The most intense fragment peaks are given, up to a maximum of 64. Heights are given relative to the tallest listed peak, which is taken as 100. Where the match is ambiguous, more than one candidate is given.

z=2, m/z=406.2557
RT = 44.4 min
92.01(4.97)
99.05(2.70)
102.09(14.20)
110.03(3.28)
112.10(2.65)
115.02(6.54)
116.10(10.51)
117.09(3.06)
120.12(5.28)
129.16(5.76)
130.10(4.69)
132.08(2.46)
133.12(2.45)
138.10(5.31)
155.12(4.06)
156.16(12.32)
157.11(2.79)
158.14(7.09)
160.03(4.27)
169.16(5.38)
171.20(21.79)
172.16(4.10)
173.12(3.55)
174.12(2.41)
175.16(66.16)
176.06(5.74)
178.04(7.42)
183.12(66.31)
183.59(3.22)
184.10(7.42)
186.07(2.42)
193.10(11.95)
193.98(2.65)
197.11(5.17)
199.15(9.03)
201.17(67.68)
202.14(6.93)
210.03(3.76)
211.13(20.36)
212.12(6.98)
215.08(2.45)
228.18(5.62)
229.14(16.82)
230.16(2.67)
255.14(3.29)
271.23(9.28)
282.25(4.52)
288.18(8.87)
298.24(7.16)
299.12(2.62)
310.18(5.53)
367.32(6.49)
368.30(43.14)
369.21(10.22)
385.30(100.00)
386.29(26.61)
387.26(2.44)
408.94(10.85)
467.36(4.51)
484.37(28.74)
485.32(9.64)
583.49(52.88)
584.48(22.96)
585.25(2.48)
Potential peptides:
* EVVVPIR | 0.50
* EVVVPLR | 0.50
These differ only by I and L, which have the same mass.
Neutral mass: 810.497 Da
Peak identities (top candidate):
102.09 → a1+
158.14 → y1-NH3+
175.16 → y1+
201.17 → a2+
211.13 → b2-H2O+
229.14 → b2+
271.23 → y2-NH3+
288.18 → y2+
310.18 → b3-H2O+
367.32 → y3-H2O+
368.30 → y3-NH3+
369.21 → y3-NH3+ iso1
385.30 → y3+
386.29 → y3+ iso1
467.36 → y4-NH3+
484.37 → y4+
485.32 → y4+ iso1
583.49 → y5+
584.48 → y5+ iso1

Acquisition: Digestion of the proteins employed trypsin. Fragmentation type: HCD. The fragment scans are low resolution (about ±0.5 m/z).